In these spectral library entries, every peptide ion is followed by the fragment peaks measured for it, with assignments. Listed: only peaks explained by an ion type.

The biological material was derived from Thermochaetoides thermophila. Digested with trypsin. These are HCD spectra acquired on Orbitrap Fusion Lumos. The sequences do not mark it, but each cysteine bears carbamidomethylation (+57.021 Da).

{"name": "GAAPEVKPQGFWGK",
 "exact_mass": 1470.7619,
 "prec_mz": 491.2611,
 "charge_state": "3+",
 "mz": [424.901, 819.419, 636.844, 227.104, 579.312, 588.316, 326.173, 199.109, 947.515, 523.796, 204.135, 200.104, 1046.583, 594.307, 390.216, 474.261, 228.171, 410.213, 672.362, 454.268, 1175.627, 430.210, 616.291, 722.366, 186.124, 226.120, 298.141, 705.340, 485.260, 673.312],
 "abundance": [999, 699, 444, 338, 205, 176, 158, 150, 133, 127, 118, 114, 111, 104, 98, 90, 90, 73, 44, 44, 40, 38, 36, 28, 28, 27, 26, 23, 22, 21],
 "assignment": ["y11^3", "y7", "y11^2", "internal PE", "y10-H2O^2", "y10^2", "internal PEV", "internal PE-CO", "y8", "y9^2", "y2", "b3", "y9", "y5", "y3", "y8^2", "internal VK", "y7^2", "y12^2", "internal PEVK", "y10", "internal PQGF", "internal PQGFW", "y6", "y2-H2O", "internal PQ", "internal APE", "y6-NH3", "p-H2O^3", "internal PQGFWG"]}
Confidence: 99%

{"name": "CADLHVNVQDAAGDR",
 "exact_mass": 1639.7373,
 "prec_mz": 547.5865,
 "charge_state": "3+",
 "mz": [604.268, 489.242, 418.205, 732.328, 405.682, 204.080, 810.356, 945.437, 347.167, 715.301, 909.424, 597.245, 793.330, 696.313, 1044.505, 232.075, 831.395, 705.342, 347.102, 455.216, 366.177, 591.287, 892.399, 299.126, 357.662, 928.411, 576.758, 244.093],
 "abundance": [999, 640, 496, 478, 429, 400, 354, 322, 295, 274, 272, 260, 168, 165, 164, 164, 154, 148, 146, 139, 135, 106, 105, 104, 102, 99, 90, 82],
 "assignment": ["y6", "y5", "y4", "y7", "b7^2", "a2", "b7", "y9", "y3", "y7-NH3", "b8", "b5", "b7-NH3", "b6", "y10", "b2", "y8", "y13^2", "b3", "b8^2", "internal DLH", "y11^2", "b8-NH3", "b5^2", "y7-H2O^2", "y9-NH3", "b10^2", "internal QD"]}
Confidence: 99%

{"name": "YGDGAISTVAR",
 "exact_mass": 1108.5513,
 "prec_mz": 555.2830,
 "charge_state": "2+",
 "mz": [533.305, 946.495, 646.388, 774.446, 221.092, 889.477, 193.097, 244.092, 717.425, 446.274, 336.119, 242.150],
 "abundance": [999, 802, 660, 452, 425, 349, 285, 253, 229, 203, 185, 181],
 "assignment": ["y5", "y10", "y6", "y8", "b2", "y9", "a2", "internal DGA", "y7", "y4", "b3", "internal GAI"]}
Confidence: 99%

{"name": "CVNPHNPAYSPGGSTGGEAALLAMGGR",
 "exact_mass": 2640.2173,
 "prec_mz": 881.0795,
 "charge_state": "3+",
 "mz": [1102.566, 859.481, 722.304, 788.444, 717.407, 751.374, 491.239, 604.323, 1045.545, 1140.488, 1203.614, 1501.741, 1053.456, 1122.477, 420.202, 890.393, 1404.688, 232.111, 988.524, 1290.647, 289.162, 212.103, 608.261, 349.161, 299.135, 1347.669, 374.149, 235.119, 260.106, 694.309, 742.369, 705.279, 1588.775, 1351.583, 1025.461, 252.109],
 "abundance": [999, 748, 669, 584, 570, 563, 557, 515, 509, 500, 461, 437, 430, 380, 340, 313, 299, 254, 230, 217, 208, 201, 185, 183, 159, 156, 149, 127, 125, 122, 119, 112, 111, 99, 99, 97],
 "assignment": ["y12", "y9", "b6", "y8", "y7", "y17^2", "y5", "y6", "y11", "b10", "y13", "y17", "b9", "b10-H2O", "y4", "b8", "y16", "a2", "y10", "y14", "y3", "internal NP", "b5", "internal NPH", "internal SPGG", "y15", "b3", "internal PH", "b2", "a6", "y17-H2O^2", "b6-NH3", "y18", "b13", "a9", "internal HN"]}
Confidence: 99%